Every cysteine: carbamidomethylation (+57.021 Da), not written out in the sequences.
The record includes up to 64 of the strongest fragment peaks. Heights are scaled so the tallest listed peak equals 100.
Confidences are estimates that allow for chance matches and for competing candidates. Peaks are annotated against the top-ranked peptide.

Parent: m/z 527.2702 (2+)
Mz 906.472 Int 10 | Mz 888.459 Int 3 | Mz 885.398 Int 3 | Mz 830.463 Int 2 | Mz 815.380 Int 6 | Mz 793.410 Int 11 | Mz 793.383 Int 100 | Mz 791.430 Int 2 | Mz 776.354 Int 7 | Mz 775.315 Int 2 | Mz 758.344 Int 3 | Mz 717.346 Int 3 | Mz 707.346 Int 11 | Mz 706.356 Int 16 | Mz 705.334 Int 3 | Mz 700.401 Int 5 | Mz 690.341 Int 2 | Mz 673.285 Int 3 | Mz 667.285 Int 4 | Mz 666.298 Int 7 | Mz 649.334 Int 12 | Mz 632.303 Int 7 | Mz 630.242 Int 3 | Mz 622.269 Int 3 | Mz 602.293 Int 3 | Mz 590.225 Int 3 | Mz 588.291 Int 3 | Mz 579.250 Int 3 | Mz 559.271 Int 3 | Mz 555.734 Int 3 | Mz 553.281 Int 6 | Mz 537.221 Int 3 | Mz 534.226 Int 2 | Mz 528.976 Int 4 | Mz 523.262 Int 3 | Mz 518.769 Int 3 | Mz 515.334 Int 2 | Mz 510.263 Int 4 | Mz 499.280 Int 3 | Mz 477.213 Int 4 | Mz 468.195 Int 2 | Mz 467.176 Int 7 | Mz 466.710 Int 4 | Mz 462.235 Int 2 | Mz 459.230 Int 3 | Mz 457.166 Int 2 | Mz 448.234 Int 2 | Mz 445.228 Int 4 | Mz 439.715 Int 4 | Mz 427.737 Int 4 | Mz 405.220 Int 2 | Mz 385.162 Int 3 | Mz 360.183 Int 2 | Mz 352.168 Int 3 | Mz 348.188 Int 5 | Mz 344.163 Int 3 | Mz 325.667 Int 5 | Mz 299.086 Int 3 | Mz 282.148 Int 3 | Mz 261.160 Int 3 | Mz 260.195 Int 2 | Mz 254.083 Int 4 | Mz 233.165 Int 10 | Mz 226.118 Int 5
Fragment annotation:
649.334: y5
706.356: y6
793.383: y7
906.472: y8
261.160: b2
348.188: b3
405.220: b4
632.303: y5-NH3
776.354: y7-NH3
888.459: y8-H2O
445.228: y8-NH3^2
233.165: a2
Best candidate: FISGPETFR
Estimated confidence: 95%
Close rivals: none in contention
Calculated monoisotopic mass: 1052.5291 Da
Bonds covered: 4 of 8
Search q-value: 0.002
Source protein: LacI-family transcriptional regulator (CCNA_01556, A0A0H3C7Q7)
Observed mass: 1052.526 Da
Specificity: one end was not made by the enzyme
Residues the ladder does not order: P5-R9

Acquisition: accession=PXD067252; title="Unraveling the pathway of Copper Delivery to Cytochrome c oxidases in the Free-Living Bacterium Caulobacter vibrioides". This one is from Caulobacter vibrioides NA1000. The sample: strain: NA1000; material: whole cells. Protein cleavage by trypsin. Mass spectrometer used: timsTOF Pro.